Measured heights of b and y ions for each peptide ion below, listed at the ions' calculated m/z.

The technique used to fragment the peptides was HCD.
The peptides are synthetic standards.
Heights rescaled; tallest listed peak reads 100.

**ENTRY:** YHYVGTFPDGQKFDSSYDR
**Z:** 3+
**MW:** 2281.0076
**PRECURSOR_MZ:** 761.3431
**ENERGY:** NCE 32
    (175.1190 15) <y_1>
    (301.1295 100) <b_2>
    (464.1928 37) <b_3>
    (509.2354 10) <y_8 2+>
    (563.2612 6) <b_4>
    (601.7755 11) <y_10 2+>
    (627.2733 25) <y_5>
    (659.2889 2) <y_11 2+>
    (707.8153 37) <y_12 2+>
    (742.3002 12) <y_6>
    (781.3495 13) <y_13 2+>
    (860.3841 20) <y_15 2+>
    (868.3988 35) <b_7>
    (889.3687 32) <y_7>
    (909.9183 18) <y_16 2+>
    (991.4500 22) <y_17 2+>
    (1017.4636 13) <y_8>
    (1080.4785 2) <b_9>
    (1202.5437 7) <y_10>
    (1414.6233 18) <y_12>

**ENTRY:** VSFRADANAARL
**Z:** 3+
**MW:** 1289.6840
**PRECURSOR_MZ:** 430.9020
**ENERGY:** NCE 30
    (132.1019 7) <y_1>
    (187.1077 5) <b_2>
    (288.2030 2) <y_2>
    (359.2401 8) <y_3>
    (374.1928 1) <b_7 2+>
    (430.2773 15) <y_4>
    (479.2649 2) <y_9 2+>
    (552.7991 32) <y_10 2+>
    (596.3151 100) <y_11 2+>
    (615.3573 7) <y_6>
    (676.3413 6) <b_6>
    (747.3784 5) <b_7>
    (801.4213 2) <y_8>
    (861.4213 2) <b_8>

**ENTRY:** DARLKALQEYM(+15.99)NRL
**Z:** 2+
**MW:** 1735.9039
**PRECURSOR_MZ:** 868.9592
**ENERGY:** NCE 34
    (187.0713 11) <b_2>
    (288.2030 6) <y_2>
    (343.1725 33) <b_3>
    (402.2459 11) <y_3>
    (584.3515 11) <b_5>
    (655.3886 11) <b_6>
    (712.3447 6) <y_5>
    (768.4727 11) <b_7>
    (803.4119 17) <b_13 2+>
    (811.4458 100) <y_13 2+>
    (896.5312 11) <b_8>
    (969.4459 6) <y_7>
    (1025.5739 22) <b_9>
    (1153.5670 6) <y_9>
    (1188.6372 6) <b_10>